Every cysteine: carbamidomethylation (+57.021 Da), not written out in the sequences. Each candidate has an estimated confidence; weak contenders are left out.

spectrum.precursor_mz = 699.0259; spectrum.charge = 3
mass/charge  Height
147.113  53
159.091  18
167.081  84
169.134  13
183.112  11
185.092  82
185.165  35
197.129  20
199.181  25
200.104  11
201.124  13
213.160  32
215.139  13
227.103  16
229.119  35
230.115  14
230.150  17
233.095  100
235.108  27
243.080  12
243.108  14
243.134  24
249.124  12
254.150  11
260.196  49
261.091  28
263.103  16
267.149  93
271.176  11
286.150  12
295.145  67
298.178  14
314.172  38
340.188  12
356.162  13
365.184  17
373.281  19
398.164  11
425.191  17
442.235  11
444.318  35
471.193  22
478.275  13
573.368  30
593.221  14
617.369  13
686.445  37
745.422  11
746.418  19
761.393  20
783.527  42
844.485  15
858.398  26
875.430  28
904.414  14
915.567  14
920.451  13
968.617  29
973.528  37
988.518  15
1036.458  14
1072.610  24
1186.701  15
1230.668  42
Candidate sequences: {"EMLDFTKGEETQLEAIIK": "99%"}
PTMs: none | Precursor mass error: +0.2 ppm | Share of listed intensity explained: 30% | Backbone bonds with an ion: 8 of 17 | Protein: T-complex protein 1 subunit theta (MMYC01_200270, A0A175WI89) | Position in protein: 264-281 | Observed mass: 2094.056 Da
Labelled peaks: 147.11 y1, 233.10 a2, 243.08 b2-H2O, 260.20 y2, 261.09 b2, 314.17 internal LEA, 356.16 b3-H2O, 373.28 y3, 444.32 y4, 471.19 b4-H2O, 573.37 y5, 686.45 y6, 904.41 b8-H2O, 1230.67 y11

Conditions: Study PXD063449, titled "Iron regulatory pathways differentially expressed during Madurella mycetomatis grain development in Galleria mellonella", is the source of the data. organism=Madurella mycetomatis. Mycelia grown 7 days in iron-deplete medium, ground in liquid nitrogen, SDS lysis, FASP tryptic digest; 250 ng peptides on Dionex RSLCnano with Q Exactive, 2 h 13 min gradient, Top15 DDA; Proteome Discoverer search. Experimental condition: strain: MM55; material: mycelia; treatment: iron limitation; time: 7 days; medium: iron-deplete yeast nitrogen base with glucose and glutamine, pH 6.5; extract: SDS lysate, FASP tryptic digest. The proteins underwent trypsin digestion. Acquired on Q Exactive with HCD.